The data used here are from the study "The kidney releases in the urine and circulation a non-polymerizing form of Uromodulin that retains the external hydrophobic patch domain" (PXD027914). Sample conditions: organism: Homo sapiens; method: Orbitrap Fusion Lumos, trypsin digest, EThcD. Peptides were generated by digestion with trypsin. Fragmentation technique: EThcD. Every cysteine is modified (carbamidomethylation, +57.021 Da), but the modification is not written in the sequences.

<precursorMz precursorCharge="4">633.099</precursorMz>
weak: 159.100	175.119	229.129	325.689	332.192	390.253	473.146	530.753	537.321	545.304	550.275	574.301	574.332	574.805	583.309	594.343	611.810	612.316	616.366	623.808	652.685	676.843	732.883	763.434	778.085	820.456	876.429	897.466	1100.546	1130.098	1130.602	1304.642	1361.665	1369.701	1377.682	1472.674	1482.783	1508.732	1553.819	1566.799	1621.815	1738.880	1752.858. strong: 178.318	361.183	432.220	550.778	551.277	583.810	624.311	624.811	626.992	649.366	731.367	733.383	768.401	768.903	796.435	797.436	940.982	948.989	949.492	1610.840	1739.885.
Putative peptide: VVITGLGIVSCLGNDKETVTANLR
ID confidence: tentative
Other candidates: -
Fragment ions: 175.119: y1, 574.332: y5, 159.100: z1, 1130.602: z10, 1130.098: c22²⁺, 1738.880: b17-NH3